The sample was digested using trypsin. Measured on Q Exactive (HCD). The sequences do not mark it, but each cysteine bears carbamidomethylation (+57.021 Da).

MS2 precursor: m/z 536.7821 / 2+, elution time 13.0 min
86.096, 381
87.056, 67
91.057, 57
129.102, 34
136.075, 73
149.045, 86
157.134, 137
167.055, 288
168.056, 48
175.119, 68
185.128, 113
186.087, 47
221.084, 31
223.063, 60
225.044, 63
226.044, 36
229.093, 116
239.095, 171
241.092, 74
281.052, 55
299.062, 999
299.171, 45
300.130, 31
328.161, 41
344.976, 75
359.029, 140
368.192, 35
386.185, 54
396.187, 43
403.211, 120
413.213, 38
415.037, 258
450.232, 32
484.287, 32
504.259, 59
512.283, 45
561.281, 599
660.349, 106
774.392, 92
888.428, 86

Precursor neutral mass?
In daltons, 1071.550, from (m/z − 1.00728) × 2.

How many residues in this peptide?
The peptide has 10 residues.

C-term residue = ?
It is arginine (R).

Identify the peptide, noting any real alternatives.
LANNVGTPMR [99%]

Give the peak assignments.
- 86.096: immonium L/I
- 87.056: immonium N
- 157.134: a2
- 175.119: y1
- 185.128: b2
- 186.087: internal AN
- 229.093: internal NN
- 299.171: b3
- 300.130: internal ANN
- 328.161: internal NNV
- 386.185: y3-NH3
- 396.187: b4-NH3
- 403.211: y3
- 413.213: b4
- 484.287: a5
- 504.259: y4
- 512.283: b5
- 561.281: y5
- 660.349: y6
- 774.392: y7
- 888.428: y8

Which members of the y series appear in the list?
y1, y3, y4, y5, y6, y7 and y8.

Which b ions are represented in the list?
b2, b3, b4 and b5.